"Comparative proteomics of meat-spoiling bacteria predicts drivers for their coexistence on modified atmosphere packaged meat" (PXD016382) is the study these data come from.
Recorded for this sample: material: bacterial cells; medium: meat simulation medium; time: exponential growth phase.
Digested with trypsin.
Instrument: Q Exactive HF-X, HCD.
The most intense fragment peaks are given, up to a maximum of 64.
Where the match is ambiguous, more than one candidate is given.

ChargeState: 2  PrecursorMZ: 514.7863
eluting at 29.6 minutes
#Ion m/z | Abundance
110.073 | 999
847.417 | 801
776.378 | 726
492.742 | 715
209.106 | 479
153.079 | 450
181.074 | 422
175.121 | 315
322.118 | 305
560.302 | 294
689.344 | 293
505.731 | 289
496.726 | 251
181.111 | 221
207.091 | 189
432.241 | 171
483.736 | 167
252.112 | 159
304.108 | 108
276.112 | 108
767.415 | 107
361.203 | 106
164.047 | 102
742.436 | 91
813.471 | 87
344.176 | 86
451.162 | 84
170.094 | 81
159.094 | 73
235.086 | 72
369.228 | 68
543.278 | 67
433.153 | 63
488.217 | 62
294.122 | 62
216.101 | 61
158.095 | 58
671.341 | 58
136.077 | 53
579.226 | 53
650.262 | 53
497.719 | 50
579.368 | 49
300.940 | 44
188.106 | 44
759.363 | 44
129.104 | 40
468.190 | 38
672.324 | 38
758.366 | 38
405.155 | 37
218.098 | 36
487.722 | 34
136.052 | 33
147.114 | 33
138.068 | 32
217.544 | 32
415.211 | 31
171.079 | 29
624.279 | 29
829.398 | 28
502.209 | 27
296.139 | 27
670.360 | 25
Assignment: NTAYYLKR (confidence 0.90)
Calculated mass: 1027.5451 Da
Explained intensity: 8%
Bonds covered: 4 of 7
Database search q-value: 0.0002
Order not shown by the fragments: N1-T2, Y5-K7
Fragment assignments:
175.121  y1
579.368  y4
742.436  y5
813.471  y6
216.101  b2
158.095  y1-NH3
188.106  a2
136.077  immonium Y